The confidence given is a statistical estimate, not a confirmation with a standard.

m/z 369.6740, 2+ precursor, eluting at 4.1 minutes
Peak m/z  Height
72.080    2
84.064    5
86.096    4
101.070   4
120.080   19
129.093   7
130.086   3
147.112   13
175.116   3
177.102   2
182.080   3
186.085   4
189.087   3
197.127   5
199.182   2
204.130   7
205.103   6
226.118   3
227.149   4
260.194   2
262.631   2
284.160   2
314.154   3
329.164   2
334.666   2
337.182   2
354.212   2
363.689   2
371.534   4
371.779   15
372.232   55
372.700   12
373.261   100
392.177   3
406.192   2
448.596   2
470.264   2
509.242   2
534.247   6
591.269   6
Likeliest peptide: FGQSDGK
Confidence in the match: secure
PTMs: none | Formula: C31H47N9O12 | Bond coverage: 4 of 6 | Source protein: Alginate export domain-containing protein (MEALZ_2285, G4SU60) | Taxon: Methylotuvimicrobium alcaliphilum | Precursor neutral mass: 737.333 Da | Order not fixed by the main ion series: S4-G6
Peak identities: y1 +K at 147.112, y4 +SDG at 406.192, y5 +Q at 534.247, y6 +G at 591.269, y1-NH3 at 130.086, a2 at 177.102, imm Q at 101.070, imm F at 120.080

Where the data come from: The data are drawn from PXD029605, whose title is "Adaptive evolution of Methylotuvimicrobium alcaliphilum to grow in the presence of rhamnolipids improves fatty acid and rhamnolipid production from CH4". Sampled organism(s): Methylotuvimicrobium alcaliphilum 20Z. Conditions of this sample: material: cells; medium: Pi medium with methane. The protein sample was treated with trypsin for digestion. The instrument was 6550 iFunnel Q-TOF LC/MS.